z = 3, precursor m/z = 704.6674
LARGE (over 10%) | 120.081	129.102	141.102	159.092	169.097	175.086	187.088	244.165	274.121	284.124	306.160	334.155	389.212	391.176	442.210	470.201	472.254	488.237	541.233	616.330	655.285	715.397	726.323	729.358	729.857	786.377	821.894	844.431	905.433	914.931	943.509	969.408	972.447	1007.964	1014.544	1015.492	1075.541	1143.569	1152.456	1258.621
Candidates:
  PADWANAQDEAVEVKDEPK	99%
Modifications: none; Matched intensity: 73%; Bonds covered: 16 of 18; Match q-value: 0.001; Measured neutral mass: 2110.980 Da; Peptide ends: one end was not made by the enzyme; Order not shown by the fragments: D16-E17, P18-K19
Peak identities: y1-H2O (129.10), a2 (141.10), W immonium (159.09), b2 (169.10), y2 (244.17), b3 (284.12), a4 (442.21), b4 (470.20), y8^2+ (472.25), y4 (488.24), b5 (541.23), y5 (616.33), b6 (655.29), y6 (715.40), b7 (726.32), y13^2+ (729.36), y13^2+ M+1 (729.86), y14^2+ (786.38), y15^2+ (821.89), y7 (844.43), y16^2+ (914.93), y8 (943.51), b9 (969.41), y17^2+ (972.45), y18^2+ (1007.96), y9 (1014.54), y10 (1143.57), b11-NH3 (1152.46), y11 (1258.62)

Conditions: Sample organism: Eubacterium maltosivorans. Conditions of this sample: material: cells; medium: basal medium with 2.5 g/L peptone and 2.5 g/L yeast extract; treatment: betaine; dose: 20 mM; time: late exponential phase. The protease here was trypsin. Which instrument and fragmentation? Orbitrap Exploris 480 and HCD.